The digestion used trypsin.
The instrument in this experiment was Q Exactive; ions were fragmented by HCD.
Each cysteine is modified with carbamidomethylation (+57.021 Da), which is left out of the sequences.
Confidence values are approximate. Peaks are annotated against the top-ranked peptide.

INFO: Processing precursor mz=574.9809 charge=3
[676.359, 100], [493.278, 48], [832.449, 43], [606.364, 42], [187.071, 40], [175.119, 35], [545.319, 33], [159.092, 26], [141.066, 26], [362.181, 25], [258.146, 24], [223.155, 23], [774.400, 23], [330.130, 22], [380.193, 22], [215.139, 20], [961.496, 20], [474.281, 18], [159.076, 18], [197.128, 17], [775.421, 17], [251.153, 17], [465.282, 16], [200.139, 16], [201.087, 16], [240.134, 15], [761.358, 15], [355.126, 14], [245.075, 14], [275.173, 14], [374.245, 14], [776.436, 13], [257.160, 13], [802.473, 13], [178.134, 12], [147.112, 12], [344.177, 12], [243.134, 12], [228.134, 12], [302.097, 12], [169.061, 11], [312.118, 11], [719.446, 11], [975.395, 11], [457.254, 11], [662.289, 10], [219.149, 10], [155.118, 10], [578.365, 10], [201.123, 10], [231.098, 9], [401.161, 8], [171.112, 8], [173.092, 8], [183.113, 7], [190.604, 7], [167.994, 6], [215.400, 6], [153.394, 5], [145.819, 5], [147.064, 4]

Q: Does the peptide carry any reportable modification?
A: None to report.

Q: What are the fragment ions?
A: 147.112 y1, 275.173 y2, 374.245 y3, 774.400 y7, 251.153 b2, 380.193 b3, 493.278 b4, 606.364 b5, 719.446 b6, 257.160 y2-H2O, 258.146 y2-NH3, 362.181 b3-H2O, 802.473 b7-H2O, 223.155 a2, 465.282 a4, 578.365 a5, 312.118 int. EAE-H2O, 330.130 int. EAE

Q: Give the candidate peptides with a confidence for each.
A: HIELILTEAEEAVQK
How sure: very high, 99%
Next best: nothing close